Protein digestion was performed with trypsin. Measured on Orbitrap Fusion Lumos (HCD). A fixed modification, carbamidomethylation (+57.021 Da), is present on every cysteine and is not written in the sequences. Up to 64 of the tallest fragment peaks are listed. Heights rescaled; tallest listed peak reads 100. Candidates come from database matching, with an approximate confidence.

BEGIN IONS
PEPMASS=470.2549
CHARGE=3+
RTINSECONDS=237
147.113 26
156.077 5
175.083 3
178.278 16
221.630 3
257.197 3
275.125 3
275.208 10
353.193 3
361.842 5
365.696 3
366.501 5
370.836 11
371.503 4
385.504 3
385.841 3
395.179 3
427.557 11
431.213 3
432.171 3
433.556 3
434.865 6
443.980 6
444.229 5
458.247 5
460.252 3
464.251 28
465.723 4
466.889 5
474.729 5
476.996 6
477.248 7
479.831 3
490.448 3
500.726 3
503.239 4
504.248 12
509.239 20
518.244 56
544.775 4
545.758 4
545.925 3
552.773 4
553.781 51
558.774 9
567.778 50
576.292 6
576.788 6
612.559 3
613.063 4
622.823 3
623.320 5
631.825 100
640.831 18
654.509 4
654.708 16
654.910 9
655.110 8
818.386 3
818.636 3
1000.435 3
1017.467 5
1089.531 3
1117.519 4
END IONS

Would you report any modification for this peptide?
Modifications to report: none.

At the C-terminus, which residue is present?
Lysine, i.e. K.

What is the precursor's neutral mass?
Evaluating 3 × (m/z − 1.00728) gives 1407.743 Da.

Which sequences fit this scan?
RRESASSSSSVKK
Estimated confidence: 99%
Close rivals: none found

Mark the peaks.
ion	m/z
y1	147.11
b3++	221.63
y2-H2O	257.20
y2	275.21
y7-NH3++	353.19
b8++	431.21
precursor-H2O+++	464.25
b9-H2O++	465.72
b9++	474.73
b10-H2O++	509.24
b10++	518.24
b11-H2O++	558.77
b11++	567.78
b12-H2O++	622.82
b12-H2O++ iso1	623.32
b12++	631.83
b10-H2O	1017.47
b11-NH3	1117.52

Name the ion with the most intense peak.
The signal at m/z 631.825 corresponds to b12++, namely the first 12 residues (RRESASSSSSVK), charge 2+.